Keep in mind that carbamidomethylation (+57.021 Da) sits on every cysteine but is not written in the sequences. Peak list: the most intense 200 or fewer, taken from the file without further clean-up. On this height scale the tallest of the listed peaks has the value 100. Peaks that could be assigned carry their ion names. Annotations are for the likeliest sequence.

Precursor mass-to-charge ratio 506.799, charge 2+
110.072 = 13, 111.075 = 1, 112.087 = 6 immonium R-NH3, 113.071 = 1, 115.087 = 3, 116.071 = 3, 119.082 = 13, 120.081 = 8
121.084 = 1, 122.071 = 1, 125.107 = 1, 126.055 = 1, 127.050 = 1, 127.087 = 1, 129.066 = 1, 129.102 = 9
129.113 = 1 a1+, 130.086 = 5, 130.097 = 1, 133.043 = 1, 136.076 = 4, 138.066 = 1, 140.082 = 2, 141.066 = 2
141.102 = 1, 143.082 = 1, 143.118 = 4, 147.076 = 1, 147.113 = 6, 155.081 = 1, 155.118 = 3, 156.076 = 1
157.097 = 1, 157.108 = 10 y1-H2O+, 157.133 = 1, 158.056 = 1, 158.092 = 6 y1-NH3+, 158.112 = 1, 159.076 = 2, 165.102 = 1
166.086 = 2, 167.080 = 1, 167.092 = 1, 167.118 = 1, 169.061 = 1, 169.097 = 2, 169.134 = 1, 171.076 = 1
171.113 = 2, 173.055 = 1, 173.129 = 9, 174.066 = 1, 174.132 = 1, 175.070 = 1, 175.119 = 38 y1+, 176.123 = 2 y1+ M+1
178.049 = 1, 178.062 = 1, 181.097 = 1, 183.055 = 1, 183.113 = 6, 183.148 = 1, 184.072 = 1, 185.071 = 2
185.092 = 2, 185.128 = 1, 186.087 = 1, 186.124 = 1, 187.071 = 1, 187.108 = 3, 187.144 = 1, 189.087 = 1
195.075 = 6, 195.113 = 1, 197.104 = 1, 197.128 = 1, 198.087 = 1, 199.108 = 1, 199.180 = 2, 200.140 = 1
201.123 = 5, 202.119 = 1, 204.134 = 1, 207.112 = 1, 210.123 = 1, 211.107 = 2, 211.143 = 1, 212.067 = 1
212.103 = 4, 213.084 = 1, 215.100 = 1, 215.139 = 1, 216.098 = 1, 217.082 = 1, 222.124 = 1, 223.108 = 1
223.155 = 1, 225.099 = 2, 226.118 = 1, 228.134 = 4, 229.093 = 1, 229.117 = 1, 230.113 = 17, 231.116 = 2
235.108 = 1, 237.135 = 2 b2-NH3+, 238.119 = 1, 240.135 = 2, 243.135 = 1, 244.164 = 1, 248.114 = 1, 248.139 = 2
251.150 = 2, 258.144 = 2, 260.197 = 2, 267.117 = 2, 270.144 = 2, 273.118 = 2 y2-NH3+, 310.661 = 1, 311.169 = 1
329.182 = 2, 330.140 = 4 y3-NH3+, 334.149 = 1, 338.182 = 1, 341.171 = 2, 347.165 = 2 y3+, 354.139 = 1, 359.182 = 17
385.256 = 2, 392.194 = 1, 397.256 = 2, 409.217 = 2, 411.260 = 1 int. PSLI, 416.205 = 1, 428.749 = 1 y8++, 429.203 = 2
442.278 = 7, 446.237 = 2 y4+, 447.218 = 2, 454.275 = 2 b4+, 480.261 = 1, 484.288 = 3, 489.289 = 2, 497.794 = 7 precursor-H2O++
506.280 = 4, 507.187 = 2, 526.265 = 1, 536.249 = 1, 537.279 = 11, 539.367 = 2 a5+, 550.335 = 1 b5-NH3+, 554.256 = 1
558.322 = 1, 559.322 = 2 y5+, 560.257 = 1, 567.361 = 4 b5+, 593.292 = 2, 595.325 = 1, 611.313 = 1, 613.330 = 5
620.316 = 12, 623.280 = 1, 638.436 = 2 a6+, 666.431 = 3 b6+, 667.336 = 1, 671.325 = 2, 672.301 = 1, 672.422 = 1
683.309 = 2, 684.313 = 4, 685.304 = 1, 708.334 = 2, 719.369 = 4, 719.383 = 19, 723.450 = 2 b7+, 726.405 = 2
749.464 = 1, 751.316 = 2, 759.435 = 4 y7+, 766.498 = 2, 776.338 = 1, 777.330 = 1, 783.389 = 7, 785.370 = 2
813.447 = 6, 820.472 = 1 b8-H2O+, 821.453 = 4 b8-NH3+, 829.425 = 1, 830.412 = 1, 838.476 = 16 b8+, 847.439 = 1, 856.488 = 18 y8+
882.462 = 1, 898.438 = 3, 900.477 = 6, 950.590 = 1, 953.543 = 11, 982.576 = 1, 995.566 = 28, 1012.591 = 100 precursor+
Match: RPSLIVGDR (prob. 99%)
Chemical formula: C43H77N15O13; Bond coverage: 7 of 8; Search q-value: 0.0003; Residues the ladder does not order: S3-L4

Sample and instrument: Species in the dataset: Spodoptera frugiperda and Trichoplusia ni. The protease here was trypsin. Fragments with a clear isotope pattern were recalculated as singly charged ions.